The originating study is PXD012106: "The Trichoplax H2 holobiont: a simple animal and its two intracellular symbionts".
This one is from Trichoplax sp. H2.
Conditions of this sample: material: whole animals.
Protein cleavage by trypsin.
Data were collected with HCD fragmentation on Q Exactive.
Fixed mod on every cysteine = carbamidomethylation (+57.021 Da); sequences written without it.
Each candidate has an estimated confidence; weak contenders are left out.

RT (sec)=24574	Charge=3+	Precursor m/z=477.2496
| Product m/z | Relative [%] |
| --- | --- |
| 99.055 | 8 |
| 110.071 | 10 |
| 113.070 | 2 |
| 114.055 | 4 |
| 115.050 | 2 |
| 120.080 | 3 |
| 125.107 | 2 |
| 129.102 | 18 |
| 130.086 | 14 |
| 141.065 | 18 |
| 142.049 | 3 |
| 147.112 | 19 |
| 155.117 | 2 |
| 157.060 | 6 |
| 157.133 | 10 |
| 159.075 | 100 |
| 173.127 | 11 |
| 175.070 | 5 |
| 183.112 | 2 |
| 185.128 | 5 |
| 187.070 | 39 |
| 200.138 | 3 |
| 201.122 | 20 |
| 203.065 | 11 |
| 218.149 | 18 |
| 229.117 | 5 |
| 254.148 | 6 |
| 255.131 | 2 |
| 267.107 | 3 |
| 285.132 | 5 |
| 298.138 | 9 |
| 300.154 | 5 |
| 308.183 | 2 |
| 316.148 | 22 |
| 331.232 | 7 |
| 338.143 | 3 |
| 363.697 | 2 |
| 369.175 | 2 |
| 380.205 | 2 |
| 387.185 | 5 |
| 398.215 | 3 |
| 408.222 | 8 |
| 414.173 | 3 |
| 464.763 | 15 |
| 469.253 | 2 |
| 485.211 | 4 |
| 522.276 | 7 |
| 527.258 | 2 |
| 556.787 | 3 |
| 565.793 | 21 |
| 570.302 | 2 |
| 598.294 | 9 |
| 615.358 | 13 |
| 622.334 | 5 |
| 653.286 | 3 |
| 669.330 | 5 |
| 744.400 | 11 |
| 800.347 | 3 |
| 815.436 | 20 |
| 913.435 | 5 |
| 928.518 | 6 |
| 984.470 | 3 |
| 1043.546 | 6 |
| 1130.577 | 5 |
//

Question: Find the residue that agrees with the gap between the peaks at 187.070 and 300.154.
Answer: For a gap of 113.084, the match is leucine or isoleucine (L/I), with residue mass 113.084.

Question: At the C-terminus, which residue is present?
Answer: Lysine, K.

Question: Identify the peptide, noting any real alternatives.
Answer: {"DALSDLAEHFLAK": "99%"}

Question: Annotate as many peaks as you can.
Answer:
mz,ion
147.112,y(1) +K
218.149,y(2) +A
331.232,y(3) +L
615.358,y(5) +HF
308.183,y(5)^2+
744.400,y(6) +E
815.436,y(7) +A
408.222,y(7)^2+
928.518,y(8) +L
464.763,y(8)^2+
1043.546,y(9) +D
522.276,y(9)^2+
1130.577,y(10) +S
565.793,y(10)^2+
622.334,y(11)^2+ +L
187.070,b(2) +DA
300.154,b(3) +L
387.185,b(4) +S
129.102,y(1)-H2O
130.086,y(1)-NH3
200.138,y(2)-H2O
201.122,y(2)-NH3
363.697,y(6)-H2O^2+
556.787,y(10)-H2O^2+
369.175,b(4)-H2O
159.075,a(2)
157.133,internal-AL-CO
175.070,internal-SD-CO
185.128,internal-AL
203.065,internal-SD
229.117,internal-DL
267.107,internal-EH
285.132,internal-HF
298.138,internal-LSD-H2O
316.148,internal-LSD
338.143,internal-AEH
398.215,internal-HFL
414.173,internal-EHF
469.253,internal-HFLA
485.211,internal-AEHF
527.258,internal-EHFL
110.071,imm H
120.080,imm F

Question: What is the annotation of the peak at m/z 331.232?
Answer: m/z 331.232 = y(3); the last 3 residues (LAK), charge 1+.

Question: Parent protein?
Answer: T-complex protein 1 subunit delta (TRIADDRAFT_63418, B3SAB2, Trichoplax adhaerens), residues 301 to 313.